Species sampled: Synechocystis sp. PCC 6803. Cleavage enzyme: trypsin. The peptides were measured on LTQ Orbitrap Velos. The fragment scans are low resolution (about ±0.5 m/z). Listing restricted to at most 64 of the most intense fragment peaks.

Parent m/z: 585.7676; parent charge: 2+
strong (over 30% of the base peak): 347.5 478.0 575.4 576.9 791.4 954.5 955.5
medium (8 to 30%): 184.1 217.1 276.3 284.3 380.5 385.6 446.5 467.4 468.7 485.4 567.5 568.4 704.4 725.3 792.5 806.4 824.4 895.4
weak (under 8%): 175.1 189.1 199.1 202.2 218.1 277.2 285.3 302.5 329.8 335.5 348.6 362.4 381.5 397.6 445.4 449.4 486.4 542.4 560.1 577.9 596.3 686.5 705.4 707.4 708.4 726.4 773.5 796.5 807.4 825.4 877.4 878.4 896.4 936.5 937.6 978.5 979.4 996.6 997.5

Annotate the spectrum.
* 175.1 = y1
* 189.1 = a2
* 217.1 = b2
* 276.3 = y2
* 446.5 = y4
* 478.0 = y8++
* 542.4 = y9++
* 575.4 = y5
* 576.9 = precursor-H2O++
* 596.3 = b5
* 704.4 = y6
* 705.4 = y6 M+1
* 707.4 = b6-H2O
* 708.4 = b6-H2O M+1
* 725.3 = b6
* 726.4 = b6 M+1
* 773.5 = y7-H2O
* 791.4 = y7
* 792.5 = y7 M+1
* 796.5 = a7
* 806.4 = b7-H2O
* 824.4 = b7
* 825.4 = b7 M+1
* 877.4 = b8-H2O
* 895.4 = b8
* 896.4 = b8 M+1
* 936.5 = y8-H2O
* 954.5 = y8
* 955.5 = y8 M+1
* 978.5 = b9-H2O
* 979.4 = b9-H2O M+1
* 996.6 = b9
* 997.5 = b9 M+1

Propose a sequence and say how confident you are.
  SEYSEEVATR | 99%

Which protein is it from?
ATP-dependent zinc metalloprotease FtsH 2 (ftsH2, Q55700), residues 553 to 562.

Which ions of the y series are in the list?
y1, y2, y4, y5, y6, y7, y8 and y9.